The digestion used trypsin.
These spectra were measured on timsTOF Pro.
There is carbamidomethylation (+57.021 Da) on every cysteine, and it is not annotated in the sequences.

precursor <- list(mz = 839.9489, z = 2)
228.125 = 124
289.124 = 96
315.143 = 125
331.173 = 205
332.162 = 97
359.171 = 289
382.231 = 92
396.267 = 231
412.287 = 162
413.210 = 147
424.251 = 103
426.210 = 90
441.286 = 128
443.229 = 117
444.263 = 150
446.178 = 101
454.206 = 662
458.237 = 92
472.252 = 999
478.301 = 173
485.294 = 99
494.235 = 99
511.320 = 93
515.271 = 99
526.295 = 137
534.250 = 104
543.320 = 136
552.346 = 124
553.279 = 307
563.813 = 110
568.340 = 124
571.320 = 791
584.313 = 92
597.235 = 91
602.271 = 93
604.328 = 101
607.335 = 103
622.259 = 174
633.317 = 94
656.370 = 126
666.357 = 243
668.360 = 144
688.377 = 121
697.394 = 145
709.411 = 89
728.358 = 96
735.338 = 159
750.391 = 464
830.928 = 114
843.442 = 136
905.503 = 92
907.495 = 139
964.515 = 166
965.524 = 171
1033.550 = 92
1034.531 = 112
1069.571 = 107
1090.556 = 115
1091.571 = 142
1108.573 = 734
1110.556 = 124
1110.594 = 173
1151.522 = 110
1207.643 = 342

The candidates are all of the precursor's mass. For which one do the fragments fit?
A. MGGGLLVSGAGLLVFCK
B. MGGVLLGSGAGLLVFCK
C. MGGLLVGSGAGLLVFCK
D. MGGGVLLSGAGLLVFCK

C
For the b and y ions, the match counts are 6 for A, 9 for B, 12 for C and 7 for D.

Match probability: 99%
Explained peaks: b4 359.171 | a5 444.263 | y3 454.206 | b5 472.252 | y4 553.279 | b6 571.320 | y12++ 604.328 | y5 666.357 | prec-H2O++ 830.928 | b10 843.442 | y8 907.495 | y9 964.515 | y9 13C 965.524 | y10-H2O 1033.550 | y10-NH3 1034.531 | y11-H2O 1090.556 | y11 1108.573 | y12 1207.643